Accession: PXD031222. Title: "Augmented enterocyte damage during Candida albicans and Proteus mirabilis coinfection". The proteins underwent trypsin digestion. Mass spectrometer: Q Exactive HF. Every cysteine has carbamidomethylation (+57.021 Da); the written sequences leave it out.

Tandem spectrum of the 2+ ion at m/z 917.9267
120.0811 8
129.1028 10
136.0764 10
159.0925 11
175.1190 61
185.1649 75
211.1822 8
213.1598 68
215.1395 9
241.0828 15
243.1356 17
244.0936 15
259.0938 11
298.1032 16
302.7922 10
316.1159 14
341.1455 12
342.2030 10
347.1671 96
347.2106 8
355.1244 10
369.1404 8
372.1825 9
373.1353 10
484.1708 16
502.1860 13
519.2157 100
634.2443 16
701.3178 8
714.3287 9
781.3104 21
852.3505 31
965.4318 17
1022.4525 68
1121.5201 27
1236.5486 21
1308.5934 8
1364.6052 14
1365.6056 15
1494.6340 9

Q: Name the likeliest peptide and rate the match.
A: VLEEGADVGLAFDGDGDR
Probability: 0.99

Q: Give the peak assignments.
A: 120.0811: immonium F | 175.1190: y1 | 185.1649: a2 | 213.1598: b2 | 215.1395: int(LE-CO) | 241.0828: int(EE-H2O) | 243.1356: int(LE) | 244.0936: int(GAD) | 259.0938: int(EE) | 298.1032: int(EEG-H2O) | 316.1159: int(EEG) | 342.2030: b3 | 347.1671: y3 | 373.1353: int(EGAD) | 502.1860: y5-NH3 | 519.2157: y5 | 634.2443: y6 | 714.3287: b7 | 781.3104: y7 | 852.3505: y8 | 965.4318: y9 | 1022.4525: y10 | 1121.5201: y11 | 1236.5486: y12 | 1364.6052: y14 | 1365.6056: y14 13C

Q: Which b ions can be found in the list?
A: b2, b3 and b7.